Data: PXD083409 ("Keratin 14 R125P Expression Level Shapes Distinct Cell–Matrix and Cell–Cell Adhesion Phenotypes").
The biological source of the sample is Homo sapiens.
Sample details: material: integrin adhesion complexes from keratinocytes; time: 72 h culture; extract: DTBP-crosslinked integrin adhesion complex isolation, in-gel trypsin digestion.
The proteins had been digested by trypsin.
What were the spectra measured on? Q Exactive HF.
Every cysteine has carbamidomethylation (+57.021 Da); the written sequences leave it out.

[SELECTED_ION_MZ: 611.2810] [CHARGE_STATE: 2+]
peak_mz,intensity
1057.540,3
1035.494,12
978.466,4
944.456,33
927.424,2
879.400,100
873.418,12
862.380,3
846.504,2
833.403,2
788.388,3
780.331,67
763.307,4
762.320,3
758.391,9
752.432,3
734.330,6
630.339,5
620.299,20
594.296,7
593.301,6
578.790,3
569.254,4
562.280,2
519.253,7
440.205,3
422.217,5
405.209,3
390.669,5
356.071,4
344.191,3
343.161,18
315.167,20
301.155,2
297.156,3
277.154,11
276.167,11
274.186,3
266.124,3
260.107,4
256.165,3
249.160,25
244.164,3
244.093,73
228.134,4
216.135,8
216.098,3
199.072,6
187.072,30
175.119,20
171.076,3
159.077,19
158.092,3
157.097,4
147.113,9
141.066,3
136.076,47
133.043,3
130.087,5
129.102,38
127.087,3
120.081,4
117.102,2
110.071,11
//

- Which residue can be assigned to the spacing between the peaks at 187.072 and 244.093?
  Difference 57.021, in line with glycine (G) (residue mass 57.021).

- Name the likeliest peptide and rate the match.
  DAGVVCTNETR
Posterior probability: 99%

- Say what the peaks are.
  int. GV-CO (129.102), immonium C(cam) (133.043), int. GV (157.097), y1-NH3 (158.092), a2 (159.077), y1 (175.119), b2 (187.072), a3 (216.098), int. AGV (228.134), b3 (244.093), int. GVV (256.165), int. VC (260.107), y2 (276.167), a4 (315.167), b4 (343.161), y6²⁺ (390.669), y3 (405.209), y7²⁺ (440.205), y4 (519.253), y5 (620.299), y6-H2O (762.320), y6-NH3 (763.307), y6 (780.331), y7-NH3 (862.380), y7 (879.400), y8 (978.466), y9 (1035.494)

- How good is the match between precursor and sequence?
  The error is +1.6 ppm, given a calculated m/z of 611.2801.